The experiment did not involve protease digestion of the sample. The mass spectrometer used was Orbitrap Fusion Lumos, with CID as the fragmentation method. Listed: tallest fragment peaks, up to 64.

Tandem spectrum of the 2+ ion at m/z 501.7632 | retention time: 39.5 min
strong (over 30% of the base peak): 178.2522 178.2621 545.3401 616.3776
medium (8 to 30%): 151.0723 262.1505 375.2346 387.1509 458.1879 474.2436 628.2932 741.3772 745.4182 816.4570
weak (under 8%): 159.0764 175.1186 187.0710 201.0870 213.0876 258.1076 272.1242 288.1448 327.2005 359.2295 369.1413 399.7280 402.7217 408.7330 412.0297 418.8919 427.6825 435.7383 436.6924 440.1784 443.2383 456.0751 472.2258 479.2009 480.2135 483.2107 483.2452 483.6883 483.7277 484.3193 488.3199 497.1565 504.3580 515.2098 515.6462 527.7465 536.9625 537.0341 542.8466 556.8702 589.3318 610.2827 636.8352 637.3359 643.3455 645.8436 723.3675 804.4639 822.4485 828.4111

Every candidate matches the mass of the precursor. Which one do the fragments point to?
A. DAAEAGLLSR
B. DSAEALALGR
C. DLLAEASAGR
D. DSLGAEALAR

A, peptide DAAEAGLLSR. b and y ions matched in the spectrum: 17 for A, 2 for B, 2 for C and 2 for D.

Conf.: 0.99
Fragment ions: {"159.0764": "a2", "175.1186": "y1", "187.0710": "b2", "201.0870": "internal AE", "258.1076": "b3", "262.1505": "y2", "272.1242": "internal AAE", "369.1413": "b4-H2O", "375.2346": "y3", "387.1509": "b4", "399.7280": "y8-H2O++", "408.7330": "y8++", "435.7383": "y9-NH3++", "440.1784": "b5-H2O", "458.1879": "b5", "488.3199": "y4", "515.2098": "b6", "545.3401": "y5", "610.2827": "b7-H2O", "616.3776": "y6", "628.2932": "b7", "723.3675": "b8-H2O", "741.3772": "b8", "745.4182": "y7", "816.4570": "y8", "828.4111": "b9"}